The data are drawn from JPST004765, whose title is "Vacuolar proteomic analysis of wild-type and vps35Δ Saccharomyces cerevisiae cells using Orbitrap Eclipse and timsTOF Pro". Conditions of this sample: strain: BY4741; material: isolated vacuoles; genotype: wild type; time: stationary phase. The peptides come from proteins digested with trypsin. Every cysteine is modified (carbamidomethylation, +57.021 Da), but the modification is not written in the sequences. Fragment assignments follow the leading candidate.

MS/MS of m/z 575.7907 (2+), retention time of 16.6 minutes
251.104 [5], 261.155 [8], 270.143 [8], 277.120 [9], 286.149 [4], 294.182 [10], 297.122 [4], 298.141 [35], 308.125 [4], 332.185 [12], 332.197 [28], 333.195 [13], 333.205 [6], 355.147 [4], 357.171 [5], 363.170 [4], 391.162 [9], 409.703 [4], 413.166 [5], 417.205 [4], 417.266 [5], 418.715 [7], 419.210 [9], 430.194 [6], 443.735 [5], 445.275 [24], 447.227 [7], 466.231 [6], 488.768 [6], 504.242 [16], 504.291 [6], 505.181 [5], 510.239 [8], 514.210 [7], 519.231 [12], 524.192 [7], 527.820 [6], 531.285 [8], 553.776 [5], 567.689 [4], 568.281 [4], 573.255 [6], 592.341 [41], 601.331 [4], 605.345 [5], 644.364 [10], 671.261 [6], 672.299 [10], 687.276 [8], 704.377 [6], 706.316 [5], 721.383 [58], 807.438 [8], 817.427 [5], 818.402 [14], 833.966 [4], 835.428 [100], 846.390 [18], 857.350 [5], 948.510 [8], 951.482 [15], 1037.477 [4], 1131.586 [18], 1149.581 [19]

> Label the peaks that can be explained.
y2 = 261.155, y3 = 332.197, y4 = 445.275, y5 = 592.341, y6 = 721.383, y7 = 835.428, y8 = 948.510, b4 = 430.194, b6 = 706.316, y7-H2O = 817.427, y7-NH3 = 818.402, y7-NH3++ = 409.703, b3-H2O = 298.141, b4-NH3 = 413.166, internal EF = 277.120, internal NEF = 391.162, internal INEF = 504.242

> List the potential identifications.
{"DSINEFLANK": "99%"}

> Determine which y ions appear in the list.
y2, y3, y4, y5, y6, y7 and y8.

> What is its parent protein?
Altered inheritance of mitochondria protein 41, mitochondrial (AIM41, Q12032), residues 88 to 97.

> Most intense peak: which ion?
m/z 835.428 is assigned as y7, that is, the last 7 residues (NEFLANK), charge 1+.